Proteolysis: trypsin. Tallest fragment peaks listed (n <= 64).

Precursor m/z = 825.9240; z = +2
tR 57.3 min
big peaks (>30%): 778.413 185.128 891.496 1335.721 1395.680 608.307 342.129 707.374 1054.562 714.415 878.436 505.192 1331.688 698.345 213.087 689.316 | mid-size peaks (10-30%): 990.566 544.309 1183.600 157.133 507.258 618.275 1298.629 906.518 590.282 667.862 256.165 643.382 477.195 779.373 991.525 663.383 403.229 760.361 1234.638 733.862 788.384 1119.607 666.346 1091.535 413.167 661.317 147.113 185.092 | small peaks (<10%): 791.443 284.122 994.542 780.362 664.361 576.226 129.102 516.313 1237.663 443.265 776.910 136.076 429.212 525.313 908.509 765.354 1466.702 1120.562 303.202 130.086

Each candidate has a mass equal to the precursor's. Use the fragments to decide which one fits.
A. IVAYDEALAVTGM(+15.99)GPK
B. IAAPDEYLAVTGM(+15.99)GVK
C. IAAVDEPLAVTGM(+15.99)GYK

B

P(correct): 0.99
Annotated peaks:
ion	m/z
y1	147.113
y3	303.202
y5	507.258
y6	608.307
y7	707.374
y8	778.413
y9	891.496
y10	1054.562
y11	1183.600
y12	1298.629
y13	1395.680
y13++	698.345
y14++	733.862
b2	185.128
b3	256.165
y1-H2O	129.102
y1-NH3	130.086
y6-CH4SO	544.309
y8-CH4SO	714.415
y10-CH4SO	990.566
y11-CH4SO	1119.607
y12-CH4SO	1234.638
y13-CH4SO	1331.688
y13-CH4SO++	666.346
a2	157.133
internal PD-CO	185.092
internal PD	213.087
internal APD	284.122
internal PDE	342.129
internal APDE	413.167
internal PDEY	505.192
internal PDEYL	618.275
internal PDEYLA	689.316
Imm-Y	136.076